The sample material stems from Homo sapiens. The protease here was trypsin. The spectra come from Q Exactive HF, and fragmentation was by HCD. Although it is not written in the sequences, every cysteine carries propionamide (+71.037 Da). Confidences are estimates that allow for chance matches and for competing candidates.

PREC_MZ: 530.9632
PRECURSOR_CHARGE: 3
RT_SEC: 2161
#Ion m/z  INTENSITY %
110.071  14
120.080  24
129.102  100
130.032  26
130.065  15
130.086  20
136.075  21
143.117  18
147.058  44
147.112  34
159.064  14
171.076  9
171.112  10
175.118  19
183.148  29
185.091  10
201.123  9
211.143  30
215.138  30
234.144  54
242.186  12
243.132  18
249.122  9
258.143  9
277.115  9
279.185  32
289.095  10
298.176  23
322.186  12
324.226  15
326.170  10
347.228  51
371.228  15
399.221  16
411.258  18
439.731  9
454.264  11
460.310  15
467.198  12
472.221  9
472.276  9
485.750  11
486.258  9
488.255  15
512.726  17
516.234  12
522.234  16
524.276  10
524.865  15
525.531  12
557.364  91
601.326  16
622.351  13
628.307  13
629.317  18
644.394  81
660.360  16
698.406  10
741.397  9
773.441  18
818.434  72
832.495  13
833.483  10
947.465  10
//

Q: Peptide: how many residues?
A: 14 residues.

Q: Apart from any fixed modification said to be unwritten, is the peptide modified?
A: Nope.

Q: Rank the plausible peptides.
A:
- IKELTSTCSPIISK: very likely

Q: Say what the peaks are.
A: 129.102: y1-H2O; 130.086: y1-NH3; 147.112: y1; 234.144: y2; 242.186: b2; 279.185: y5²⁺; 298.176: internal SPI; 324.226: internal PII; 347.228: y3; 371.228: b3; 411.258: internal SPII; 460.310: y4; 472.221: internal CSPI; 472.276: internal KELT; 557.364: y5; 644.394: y6; 773.441: b7; 818.434: y7